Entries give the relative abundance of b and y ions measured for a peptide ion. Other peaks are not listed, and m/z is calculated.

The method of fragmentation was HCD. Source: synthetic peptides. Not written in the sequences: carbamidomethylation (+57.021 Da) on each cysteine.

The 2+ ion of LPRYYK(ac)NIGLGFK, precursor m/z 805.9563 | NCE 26
147.113 = 55 y1
294.181 = 60 y2
351.203 = 100 y3
489.264 = 15 b7^2
521.308 = 82 y5
574.317 = 22 b9^2
634.392 = 19 y6
659.369 = 28 b11^2
700.888 = 17 y11^2
977.520 = 22 b7
1090.604 = 75 b8
1147.626 = 43 b9
1244.667 = 20 y10
1260.710 = 88 b10
1317.731 = 51 b11
1464.800 = 49 b12

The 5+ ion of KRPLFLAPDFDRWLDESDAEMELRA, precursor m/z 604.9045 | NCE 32
246.156 = 13 y2
285.203 = 4 b2
310.165 = 14 y5^2
321.708 = 2 b5^2
359.240 = 57 y3
378.250 = 14 b6^2
410.205 = 2 y7^2
413.769 = 38 b7^2
462.295 = 4 b8^2
488.283 = 79 y4
495.340 = 2 b4
519.808 = 7 b9^2
548.300 = 10 b13^3
574.270 = 3 y14^3
593.343 = 3 b10^2
619.323 = 100 y5
624.337 = 7 b15^3
642.409 = 9 b5
667.351 = 5 b16^3
689.811 = 5 y12^2
728.907 = 6 b12^2
734.704 = 7 b18^3
748.366 = 35 y6
755.493 = 15 b6
801.397 = 2 b20^3
819.403 = 9 y7
821.946 = 8 b13^2
826.530 = 50 b7
878.488 = 17 b14^2
934.430 = 3 y8
936.002 = 16 b15^2
1000.523 = 9 b16^2
1038.609 = 3 b9
1044.039 = 2 b17^2
1101.553 = 35 b18^2
1137.071 = 7 b19^2
1201.592 = 3 b20^2

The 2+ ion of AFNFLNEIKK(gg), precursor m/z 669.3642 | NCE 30
219.113 = 35 b2
261.156 = 34 y1
333.156 = 51 b3
389.251 = 47 y2
480.224 = 26 b4
502.335 = 25 y3
560.311 = 9 y8^2
593.308 = 5 b5
631.377 = 24 y4
633.846 = 4 y9^2
745.420 = 100 y5
858.504 = 83 y6
949.478 = 3 b8
1005.573 = 47 y7
1119.616 = 37 y8